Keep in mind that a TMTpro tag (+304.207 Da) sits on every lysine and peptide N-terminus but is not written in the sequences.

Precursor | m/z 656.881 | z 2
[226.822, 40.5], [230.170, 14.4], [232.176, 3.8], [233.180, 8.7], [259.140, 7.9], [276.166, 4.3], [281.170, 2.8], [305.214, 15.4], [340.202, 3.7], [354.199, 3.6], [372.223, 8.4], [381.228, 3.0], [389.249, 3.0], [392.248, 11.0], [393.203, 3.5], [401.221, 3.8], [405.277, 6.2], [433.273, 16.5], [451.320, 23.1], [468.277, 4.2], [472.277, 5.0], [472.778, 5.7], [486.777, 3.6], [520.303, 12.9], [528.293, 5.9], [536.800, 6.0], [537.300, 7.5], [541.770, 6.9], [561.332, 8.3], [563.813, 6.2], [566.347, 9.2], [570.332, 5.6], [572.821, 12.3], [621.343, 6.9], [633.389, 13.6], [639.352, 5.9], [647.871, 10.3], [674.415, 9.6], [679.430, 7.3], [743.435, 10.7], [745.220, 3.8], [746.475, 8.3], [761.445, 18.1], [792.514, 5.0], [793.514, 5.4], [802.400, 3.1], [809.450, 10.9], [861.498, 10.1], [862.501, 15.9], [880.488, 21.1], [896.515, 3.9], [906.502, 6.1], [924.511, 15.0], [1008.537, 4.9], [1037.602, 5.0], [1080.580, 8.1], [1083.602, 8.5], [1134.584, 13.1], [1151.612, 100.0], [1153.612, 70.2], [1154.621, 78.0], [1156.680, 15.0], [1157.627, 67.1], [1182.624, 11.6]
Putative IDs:
1. QAGLSYITR 99%
Modified residues: only the fixed ones
Formula: C52[13C]7H98N14[15N]2O17
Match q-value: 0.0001
Order not shown by the fragments: T8-R9
Peak identities:
259.14 → y2-NH3
276.17 → y2
305.21 → tag ion
372.22 → y3-NH3
389.25 → y3
405.28 → a1
433.27 → b1
561.33 → b3
639.35 → y5
647.87 → prec-H2O++
674.42 → b4
743.44 → b5-H2O
761.45 → b5
809.45 → y7
880.49 → y8
896.52 → a6
906.50 → b6-H2O
924.51 → b6
1037.60 → b7

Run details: The peptides come from proteins digested with trypsin. Instrument | Orbitrap Fusion Lumos.